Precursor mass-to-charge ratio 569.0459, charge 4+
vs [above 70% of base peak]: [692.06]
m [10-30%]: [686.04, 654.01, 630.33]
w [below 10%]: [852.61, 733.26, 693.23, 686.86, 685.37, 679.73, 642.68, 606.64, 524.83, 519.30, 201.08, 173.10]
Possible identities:
1) SLNAALGQLEDEREKLETEK - 90%
PTMs: none
Chemical formula: C95H161N27O37
Error: -0.1 ppm
Bond coverage: 3 of 19
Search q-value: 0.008
Fragment assignments:
y_18(3+)	692.06
y_18-H2O(3+) or y_18-NH3(3+)	686.04
y_17(3+)	654.01
y_15(3+)	606.64
a_2	173.10
b_2	201.08

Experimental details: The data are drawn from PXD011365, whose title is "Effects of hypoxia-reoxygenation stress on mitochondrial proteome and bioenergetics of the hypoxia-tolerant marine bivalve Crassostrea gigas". Taxonomy: Magallana gigas. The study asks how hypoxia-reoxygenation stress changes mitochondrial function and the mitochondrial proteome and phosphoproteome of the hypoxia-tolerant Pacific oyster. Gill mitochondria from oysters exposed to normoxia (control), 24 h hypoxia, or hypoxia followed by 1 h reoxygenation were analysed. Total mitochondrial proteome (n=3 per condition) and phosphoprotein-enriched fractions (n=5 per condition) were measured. The sample: material: gill mitochondria; extract: phosphoprotein-enriched mitochondrial proteins. Cleavage enzyme: trypsin. Fragmented using CID. Low-resolution MS/MS; allow 0.5 m/z on fragment masses.